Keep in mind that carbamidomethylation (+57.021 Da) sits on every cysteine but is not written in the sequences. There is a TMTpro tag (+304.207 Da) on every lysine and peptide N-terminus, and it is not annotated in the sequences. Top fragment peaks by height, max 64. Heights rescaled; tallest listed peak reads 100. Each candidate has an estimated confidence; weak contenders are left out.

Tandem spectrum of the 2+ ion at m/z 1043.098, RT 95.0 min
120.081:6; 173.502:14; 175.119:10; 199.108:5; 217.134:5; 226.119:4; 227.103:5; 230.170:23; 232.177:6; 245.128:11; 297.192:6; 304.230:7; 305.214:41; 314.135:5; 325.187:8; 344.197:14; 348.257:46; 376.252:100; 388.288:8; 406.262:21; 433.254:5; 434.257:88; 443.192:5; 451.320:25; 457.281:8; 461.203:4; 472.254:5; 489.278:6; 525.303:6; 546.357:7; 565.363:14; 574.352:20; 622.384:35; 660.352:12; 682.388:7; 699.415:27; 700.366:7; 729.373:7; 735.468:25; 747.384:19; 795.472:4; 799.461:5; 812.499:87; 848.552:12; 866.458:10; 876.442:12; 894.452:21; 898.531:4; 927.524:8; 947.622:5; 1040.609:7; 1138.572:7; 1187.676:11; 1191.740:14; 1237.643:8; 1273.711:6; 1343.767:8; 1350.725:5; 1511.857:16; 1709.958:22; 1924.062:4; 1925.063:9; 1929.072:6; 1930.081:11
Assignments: y1 451.320 | y2 565.363 | y3 622.384 | y4 735.468 | y5 848.552 | y6 947.622 | y8 1191.740 | b1 434.257 | b3 660.352 | b4 747.384 | b5 894.452 | b7 1138.572 | b8 1237.643 | b9 1350.725 | b4-H2O 729.373 | b5-H2O 876.442 | a1 406.262 | a5 866.458 | internal-PES 314.135 | internal-PFV 344.197 | internal-PFVI 457.281 | internal-PESF 461.203 | imm F 120.081 | cleaved tag 305.214
First choice: EPESFPFVILGNK - 99%
Cleavages seen: 10 of 12
Protein: Ras-related protein Rab-9A (Rab9a, Q99P75)
Protein positions: 113-125
Observed mass: 2084.181 Da
Order not fixed by the main ion series: P2-E3, P6-F7

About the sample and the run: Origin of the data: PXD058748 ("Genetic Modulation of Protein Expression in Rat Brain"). The sample analysed here came from Rattus norvegicus. The sample: material: whole brain. Cleaved with trypsin. Which instrument and fragmentation? Orbitrap Fusion and HCD.